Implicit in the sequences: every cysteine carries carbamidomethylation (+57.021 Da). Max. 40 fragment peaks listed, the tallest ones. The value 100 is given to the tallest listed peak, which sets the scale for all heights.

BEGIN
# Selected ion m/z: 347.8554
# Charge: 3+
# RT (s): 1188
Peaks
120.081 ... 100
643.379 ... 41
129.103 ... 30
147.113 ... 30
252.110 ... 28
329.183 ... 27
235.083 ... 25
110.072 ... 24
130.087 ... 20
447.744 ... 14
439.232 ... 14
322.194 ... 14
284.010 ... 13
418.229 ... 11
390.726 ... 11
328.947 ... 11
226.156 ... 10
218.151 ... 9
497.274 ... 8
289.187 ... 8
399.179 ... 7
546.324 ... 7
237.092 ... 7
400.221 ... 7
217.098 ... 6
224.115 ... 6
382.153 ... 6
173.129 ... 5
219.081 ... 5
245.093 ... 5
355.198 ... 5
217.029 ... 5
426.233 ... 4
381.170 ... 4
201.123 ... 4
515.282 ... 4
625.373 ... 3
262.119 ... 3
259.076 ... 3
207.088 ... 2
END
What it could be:
#1 FNHPKEAAK, probability 99%
Modified residues: none | Formula: C47H72N14O13 | Precursor error: +3.9 ppm | Matched intensity: 84% | Organism: Homo sapiens
Ions assigned:
ion	m/z
H immonium	110.07
F immonium	120.08
y1-H2O	129.10
y1-NH3	130.09
y1	147.11
y2-NH3	201.12
y2	218.15
internal NH-CO	224.12
internal PK	226.16
b2-NH3	245.09
internal NH	252.11
b2	262.12
y3	289.19
y6^2	322.19
internal KEA	329.18
internal PKE	355.20
b3-H2O	381.17
b3-NH3	382.15
y7^2	390.73
b3	399.18
y4-H2O	400.22
y4	418.23
internal PKEA	426.23
y8-NH3^2	439.23
y8^2	447.74
internal PKEAA	497.27
y5	546.32
y6-H2O	625.37
y6	643.38

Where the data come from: This one is from Homo sapiens. Proteolysis: trypsin. Ions fragmented via HCD.